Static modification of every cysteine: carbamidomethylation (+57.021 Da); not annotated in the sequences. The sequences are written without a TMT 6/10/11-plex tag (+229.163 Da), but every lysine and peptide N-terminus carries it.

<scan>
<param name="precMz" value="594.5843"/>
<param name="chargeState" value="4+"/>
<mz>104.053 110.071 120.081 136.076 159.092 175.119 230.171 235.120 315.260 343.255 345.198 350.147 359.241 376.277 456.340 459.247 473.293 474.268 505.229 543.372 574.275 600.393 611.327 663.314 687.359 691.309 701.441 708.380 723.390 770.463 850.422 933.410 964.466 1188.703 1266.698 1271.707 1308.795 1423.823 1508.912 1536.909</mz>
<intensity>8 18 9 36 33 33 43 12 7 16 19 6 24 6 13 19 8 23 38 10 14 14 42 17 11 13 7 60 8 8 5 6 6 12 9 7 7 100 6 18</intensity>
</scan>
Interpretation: LLSGTSYKDLMPHDLAR (99%)
Modifications: only the fixed ones
Intensity explained: 70%
Neutral mass: 2374.308 Da
Termini: one end was not made by the enzyme
Order not fixed by the main ion series: S6-K8, L15-A16
Labelled peaks: imm M 104.053 | imm H 110.071 | imm Y 136.076 | y1 175.119 | tag ion 230.171 | int. PH 235.120 | a1 315.260 | b1 343.255 | int. PHD 350.147 | y3 359.241 | b2 456.340 | int. KD 473.293 | y4 474.268 | b3 543.372 | b4 600.393 | y5 611.327 | b5 701.441 | y6 708.380 | int. SYKD 723.390 | b6-H2O 770.463 | b8 1308.795 | b9 1423.823 | a10 1508.912 | b10 1536.909

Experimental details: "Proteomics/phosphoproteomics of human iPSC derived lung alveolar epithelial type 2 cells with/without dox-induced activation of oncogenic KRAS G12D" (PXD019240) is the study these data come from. The sample originates from Homo sapiens. The digesting enzyme was trypsin. The instrument used was Q Exactive HF-X. These are deconvoluted peaks, so an ion of higher charge, the precursor included, can appear at its 1+ m/z.